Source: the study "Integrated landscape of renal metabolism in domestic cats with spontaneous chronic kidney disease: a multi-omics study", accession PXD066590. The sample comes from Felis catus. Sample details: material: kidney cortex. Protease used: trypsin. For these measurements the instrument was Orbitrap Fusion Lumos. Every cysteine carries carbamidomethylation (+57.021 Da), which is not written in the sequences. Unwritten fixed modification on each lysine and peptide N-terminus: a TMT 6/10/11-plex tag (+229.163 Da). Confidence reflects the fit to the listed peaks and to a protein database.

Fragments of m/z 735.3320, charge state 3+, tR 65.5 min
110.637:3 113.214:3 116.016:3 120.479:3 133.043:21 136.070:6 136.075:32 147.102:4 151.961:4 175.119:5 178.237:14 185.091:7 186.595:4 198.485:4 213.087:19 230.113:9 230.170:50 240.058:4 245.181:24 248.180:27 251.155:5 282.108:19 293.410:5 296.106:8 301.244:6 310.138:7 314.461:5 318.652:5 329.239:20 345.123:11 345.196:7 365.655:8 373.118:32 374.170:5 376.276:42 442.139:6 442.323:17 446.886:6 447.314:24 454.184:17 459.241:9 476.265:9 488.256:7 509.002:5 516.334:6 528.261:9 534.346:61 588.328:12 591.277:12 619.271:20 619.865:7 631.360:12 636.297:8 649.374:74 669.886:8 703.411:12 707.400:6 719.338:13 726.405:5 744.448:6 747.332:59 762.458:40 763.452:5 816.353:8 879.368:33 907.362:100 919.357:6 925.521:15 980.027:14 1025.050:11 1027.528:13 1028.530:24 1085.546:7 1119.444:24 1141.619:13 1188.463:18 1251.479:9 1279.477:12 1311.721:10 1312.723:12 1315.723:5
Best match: DNCQCPDCYLDSAK, secure, 99%
Elemental formula: C84[13C]8H144N22[15N]2O32S3
Precursor mass error: -0.4 ppm
Matched intensity: 60%
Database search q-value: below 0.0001
Protein: gamma-butyrobetaine dioxygenase (BBOX1, A0ABI7XT10)
Residues: 36-49
Protein's organism: Felis catus
Precursor neutral mass: 2202.974 Da
What each peak is:
immonium C(cam) 133.043
immonium Y 136.075
internal PD-CO 185.091
internal PD 213.087
intact tag 230.170
b1 345.196
internal CPD 373.118
y1 376.276
y2 447.314
b2 459.241
y3-H2O 516.334
y3 534.346
a3 591.277
b3 619.271
y4-H2O 631.360
y4 649.374
a4 719.338
y5-H2O 744.448
b4 747.332
y5 762.458
a5 879.368
b5 907.362
y6 925.521
y7 1085.546
b7 1119.444
a8 1251.479
b8 1279.477